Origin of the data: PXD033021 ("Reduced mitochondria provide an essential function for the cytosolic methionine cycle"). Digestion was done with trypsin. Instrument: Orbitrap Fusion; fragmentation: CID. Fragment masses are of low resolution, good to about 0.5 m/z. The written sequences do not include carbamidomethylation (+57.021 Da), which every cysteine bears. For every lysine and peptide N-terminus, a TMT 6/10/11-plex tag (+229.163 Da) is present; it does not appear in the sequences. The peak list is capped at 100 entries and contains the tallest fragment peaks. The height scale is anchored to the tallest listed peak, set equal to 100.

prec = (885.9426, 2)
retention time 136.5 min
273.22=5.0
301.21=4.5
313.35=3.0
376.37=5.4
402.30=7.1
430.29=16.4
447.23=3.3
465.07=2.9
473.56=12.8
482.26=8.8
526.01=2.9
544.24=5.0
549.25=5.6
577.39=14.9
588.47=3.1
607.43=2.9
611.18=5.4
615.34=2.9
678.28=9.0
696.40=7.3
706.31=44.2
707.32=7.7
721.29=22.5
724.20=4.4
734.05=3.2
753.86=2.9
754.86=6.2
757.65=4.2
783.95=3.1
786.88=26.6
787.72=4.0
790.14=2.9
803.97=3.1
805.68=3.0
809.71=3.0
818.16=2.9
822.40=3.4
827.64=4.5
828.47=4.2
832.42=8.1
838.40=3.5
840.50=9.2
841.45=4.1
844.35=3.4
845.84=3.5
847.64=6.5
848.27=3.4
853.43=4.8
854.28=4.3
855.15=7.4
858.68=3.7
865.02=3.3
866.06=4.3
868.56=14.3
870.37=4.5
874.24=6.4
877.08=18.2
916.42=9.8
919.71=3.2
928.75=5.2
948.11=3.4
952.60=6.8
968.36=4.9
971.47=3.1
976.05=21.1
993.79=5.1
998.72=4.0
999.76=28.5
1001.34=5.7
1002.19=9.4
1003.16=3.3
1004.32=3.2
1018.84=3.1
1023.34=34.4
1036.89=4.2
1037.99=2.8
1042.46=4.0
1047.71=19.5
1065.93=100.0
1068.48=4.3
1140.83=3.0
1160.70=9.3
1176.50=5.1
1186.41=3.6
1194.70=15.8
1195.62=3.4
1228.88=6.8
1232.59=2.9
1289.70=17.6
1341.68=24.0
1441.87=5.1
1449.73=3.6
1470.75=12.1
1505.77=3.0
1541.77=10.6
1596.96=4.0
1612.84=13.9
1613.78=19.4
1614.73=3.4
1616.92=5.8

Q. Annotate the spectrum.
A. y3 (482.26) | y4 (611.18) | y9 (1194.70) | y10 (1341.68) | y11 (1470.75) | b1 (301.21) | b2 (430.29) | b3 (577.39) | b4 (706.31) | b6 (916.42) | b7 (1047.71) | b8 (1160.70) | b9 (1289.70) | b10 (1449.73) | b11 (1596.96) | y6-NH3 (838.40) | a1 (273.22) | a2 (402.30) | precursor-H2O 2+ (877.08) | y9 isotope (1195.62)

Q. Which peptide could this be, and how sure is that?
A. AEFEPLMIECFR (99%)

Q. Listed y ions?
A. y3, y4, y9, y10 and y11.

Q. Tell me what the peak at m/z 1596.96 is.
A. The peak at m/z 1596.96 comes from b11, that is, the first 11 residues (AEFEPLMIECF), charge 1+.

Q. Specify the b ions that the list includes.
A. b1, b2, b3, b4, b6, b7, b8, b9, b10 and b11.